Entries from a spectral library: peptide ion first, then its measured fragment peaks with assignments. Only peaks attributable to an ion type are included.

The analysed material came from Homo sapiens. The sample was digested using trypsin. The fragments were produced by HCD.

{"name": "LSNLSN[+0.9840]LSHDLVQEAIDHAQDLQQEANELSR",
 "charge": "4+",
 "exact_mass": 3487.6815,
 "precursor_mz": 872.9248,
 "peak_list": [[240.098, 74, "int(QE-H2O)"], [258.107, 116, "int(QE)"], [262.151, 247, "y2"], [315.165, 301, "b3"], [375.235, 187, "y3"], [400.255, 91, "a4"], [428.251, 111, "b4"], [464.728, 108, "y8-H2O^2"], [504.281, 100, "y4"], [528.756, 77, "y9-H2O^2"], [618.321, 467, "y5"], [689.358, 884, "y6"], [801.382, 91, "y7-NH3"], [818.400, 806, "y7"], [929.437, 283, "y8-NH3"], [946.458, 999, "y8"], [994.488, 93, "b18^2"], [1021.152, 285, "y27^3"], [1033.997, 191, "y18^2"], [1057.502, 89, "y9-NH3"], [1058.500, 98, "y9-NH3+i"], [1074.525, 263, "y9"], [1082.510, 79, "b10"], [1094.032, 167, "b20^2"], [1096.855, 108, "y29^3"], [1097.197, 301, "y29^3+i"], [1143.051, 100, "b21-NH3^2"], [1151.553, 694, "b21^2"], [1187.583, 78, "y10"], [1195.602, 224, "b11"], [1208.104, 399, "b22^2"], [1272.141, 329, "b23^2"], [1294.671, 259, "b12"]]}
Probability: 98%